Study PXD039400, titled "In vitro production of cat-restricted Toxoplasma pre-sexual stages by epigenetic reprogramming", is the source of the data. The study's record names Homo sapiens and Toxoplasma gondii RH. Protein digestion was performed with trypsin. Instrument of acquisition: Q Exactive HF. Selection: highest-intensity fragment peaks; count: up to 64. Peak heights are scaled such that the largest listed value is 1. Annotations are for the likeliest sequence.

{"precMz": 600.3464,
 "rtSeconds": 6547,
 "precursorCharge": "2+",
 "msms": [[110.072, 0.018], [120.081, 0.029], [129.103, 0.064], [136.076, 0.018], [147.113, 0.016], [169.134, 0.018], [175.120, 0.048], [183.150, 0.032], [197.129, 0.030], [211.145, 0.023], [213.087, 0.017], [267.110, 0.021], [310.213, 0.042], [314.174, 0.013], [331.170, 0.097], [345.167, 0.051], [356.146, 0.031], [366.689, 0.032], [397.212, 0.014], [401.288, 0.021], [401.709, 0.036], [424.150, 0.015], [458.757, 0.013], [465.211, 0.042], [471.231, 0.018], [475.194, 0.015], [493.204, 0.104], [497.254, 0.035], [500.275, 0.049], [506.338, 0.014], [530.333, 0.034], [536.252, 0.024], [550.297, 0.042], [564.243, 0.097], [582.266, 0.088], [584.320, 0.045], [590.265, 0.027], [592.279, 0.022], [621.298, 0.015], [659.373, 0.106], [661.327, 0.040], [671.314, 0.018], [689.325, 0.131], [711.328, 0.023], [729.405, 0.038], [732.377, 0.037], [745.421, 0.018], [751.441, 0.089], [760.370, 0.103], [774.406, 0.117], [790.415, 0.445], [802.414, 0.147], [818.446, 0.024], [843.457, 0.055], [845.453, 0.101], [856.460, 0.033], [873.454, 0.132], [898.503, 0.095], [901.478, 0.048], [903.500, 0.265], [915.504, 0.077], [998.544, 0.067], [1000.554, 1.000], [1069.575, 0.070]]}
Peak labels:
- y1+ +R, 175.120
- y4+ +LIE, 530.333
- y5+ +E, 659.373
- y6+ +M, 790.415
- y7+ +L, 903.500
- y8+ +P, 1000.554
- int PL-CO, 183.150
- int PL, 211.145
- int PLME, 471.231
Proposed peptide: AKPLMELIER
Assignment confidence: 99%
Mods: none | Formula: C53H94N14O15S | Mass error: +3.2 ppm | Intensity explained: 42% | Cleavages seen: 6 of 9 | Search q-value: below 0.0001 | Protein match: Endothelin-converting enzyme 1 (ECE1, P42892) | Protein positions: 196-205 | Protein's organism: Homo sapiens | Precursor neutral mass: 1198.678 Da